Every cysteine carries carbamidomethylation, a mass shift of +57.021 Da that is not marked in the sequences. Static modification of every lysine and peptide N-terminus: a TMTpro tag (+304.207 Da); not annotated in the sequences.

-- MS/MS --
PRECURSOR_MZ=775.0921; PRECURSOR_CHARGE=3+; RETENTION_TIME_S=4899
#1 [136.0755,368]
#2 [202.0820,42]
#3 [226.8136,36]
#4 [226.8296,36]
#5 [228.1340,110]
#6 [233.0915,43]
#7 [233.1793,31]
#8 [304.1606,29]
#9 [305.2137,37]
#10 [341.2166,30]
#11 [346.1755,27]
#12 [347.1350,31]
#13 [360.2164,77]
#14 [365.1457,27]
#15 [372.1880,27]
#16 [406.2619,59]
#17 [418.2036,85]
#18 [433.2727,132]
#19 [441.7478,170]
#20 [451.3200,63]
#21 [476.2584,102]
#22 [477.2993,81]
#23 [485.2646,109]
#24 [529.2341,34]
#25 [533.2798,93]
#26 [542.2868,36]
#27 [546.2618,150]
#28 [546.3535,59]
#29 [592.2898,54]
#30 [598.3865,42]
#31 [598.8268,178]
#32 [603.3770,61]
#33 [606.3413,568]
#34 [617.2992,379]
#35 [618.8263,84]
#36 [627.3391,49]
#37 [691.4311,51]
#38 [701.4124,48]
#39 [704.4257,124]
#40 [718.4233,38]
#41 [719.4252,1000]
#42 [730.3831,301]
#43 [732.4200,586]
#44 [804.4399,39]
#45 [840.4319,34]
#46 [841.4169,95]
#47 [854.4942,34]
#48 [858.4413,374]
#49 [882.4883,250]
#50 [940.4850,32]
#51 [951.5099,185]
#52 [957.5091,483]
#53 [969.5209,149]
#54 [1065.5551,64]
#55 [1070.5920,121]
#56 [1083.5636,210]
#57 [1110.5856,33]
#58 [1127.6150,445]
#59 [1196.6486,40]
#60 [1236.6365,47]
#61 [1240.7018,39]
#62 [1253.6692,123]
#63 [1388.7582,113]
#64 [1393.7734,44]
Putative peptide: TAELYSNLGIVQLAQNER (prob. 0.99)
PTMs: only the fixed ones
Theoretical neutral mass: 2322.2504 Da
Bond coverage: 16 of 17
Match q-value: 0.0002
Protein match: Adventurous gliding motility protein T (aglT, Q6MPL6)
Protein positions: 126-143
Organism: Bdellovibrio bacteriovorus
Precursor neutral mass: 2322.254 Da
Order taken from the database: E17-R18
Labelled peaks:
| m/z | ion |
|---|---|
| 136.0755 | imm. Y |
| 202.0820 | int SN |
| 228.1340 | int NL |
| 304.1606 | y2 |
| 305.2137 | tag ion |
| 341.2166 | int IVQ |
| 347.1350 | int YSN-H2O |
| 365.1457 | int YSN |
| 372.1880 | int SNLG |
| 406.2619 | b1 |
| 418.2036 | y3 |
| 477.2993 | b2 |
| 529.2341 | y4-NH3 |
| 546.2618 | y4 |
| 606.3413 | b3 |
| 617.2992 | y5 |
| 691.4311 | a4 |
| 701.4124 | b4-H2O |
| 719.4252 | b4 |
| 730.3831 | y6 |
| 840.4319 | y7-H2O |
| 841.4169 | y7-NH3 |
| 854.4942 | a5 |
| 858.4413 | y7 |
| 882.4883 | b5 |
| 940.4850 | y8-NH3 |
| 951.5099 | b6-H2O |
| 957.5091 | y8 |
| 969.5209 | b6 |
| 1065.5551 | b7-H2O |
| 1070.5920 | y9 |
| 1083.5636 | b7 |
| 1110.5856 | y10-NH3 |
| 1127.6150 | y10 |
| 1196.6486 | b8 |
| 1236.6365 | b9-NH3 |
| 1240.7018 | y11 |
| 1253.6692 | b9 |

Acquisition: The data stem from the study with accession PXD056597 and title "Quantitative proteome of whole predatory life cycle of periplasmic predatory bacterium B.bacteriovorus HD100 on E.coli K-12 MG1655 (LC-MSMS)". Source species: Bdellovibrio bacteriovorus HD100. Experimental condition: strain: HD100 and K-12 MG1655; material: cell pellet; genotype: wild type; medium: Ca/HEPES buffer. Digestion was done with trypsin. Spectra from Orbitrap Fusion Lumos.